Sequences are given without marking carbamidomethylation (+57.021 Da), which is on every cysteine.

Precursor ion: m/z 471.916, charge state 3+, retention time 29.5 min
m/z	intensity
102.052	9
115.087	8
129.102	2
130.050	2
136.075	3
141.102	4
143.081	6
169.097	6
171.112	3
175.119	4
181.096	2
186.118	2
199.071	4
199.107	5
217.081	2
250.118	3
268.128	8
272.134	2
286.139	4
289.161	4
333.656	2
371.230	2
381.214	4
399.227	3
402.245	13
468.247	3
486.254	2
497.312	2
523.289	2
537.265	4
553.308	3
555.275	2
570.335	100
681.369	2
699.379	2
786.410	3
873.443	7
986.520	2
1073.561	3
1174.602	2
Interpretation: AAPTSISSEPAINR - 99%
Modified residues: none
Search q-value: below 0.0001
Protein's organism: Sordaria macrospora
Observed mass: 1412.726 Da
Order not shown by the fragments: P10-A11
Ions assigned:
102.052	9	?
115.087	8	a2
129.102	2	?
130.050	2	?
136.075	3	?
141.102	4	AP-CO internal
143.081	6	b2
169.097	6	AP internal
171.112	3	PT-CO internal
175.119	4	y1
181.096	2	PT-H2O internal
186.118	2	?
199.071	4	SE-H2O internal
199.107	5	PT internal
217.081	2	SE internal
250.118	3	?
268.128	8	PTS-H2O internal
272.134	2	y2-NH3
286.139	4	PTS internal
289.161	4	y2
333.656	2	?
371.230	2	?
381.214	4	?
399.227	3	?
402.245	13	y3
468.247	3	?
486.254	2	PTSIS internal
497.312	2	?
523.289	2	b6-H2O
537.265	4	?
553.308	3	y5-NH3
555.275	2	?
570.335	100	y5
681.369	2	y6-H2O
699.379	2	y6
786.410	3	y7
873.443	7	y8
986.520	2	y9
1073.561	3	y10
1174.602	2	y11

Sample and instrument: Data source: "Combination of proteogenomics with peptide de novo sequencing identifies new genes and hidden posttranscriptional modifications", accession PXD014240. Sample species: Sordaria macrospora. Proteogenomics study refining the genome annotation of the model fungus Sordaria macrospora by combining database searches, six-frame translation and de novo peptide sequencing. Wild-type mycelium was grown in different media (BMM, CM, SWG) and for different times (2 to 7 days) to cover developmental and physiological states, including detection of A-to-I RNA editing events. Experimental condition: strain: R19027 (wild type); genotype: wild type; genome: PRJNA391581; material: mycelium; time: 7 days; medium: BMM liquid medium; method: trypsin digestion, pH 8. enzyme=trypsin.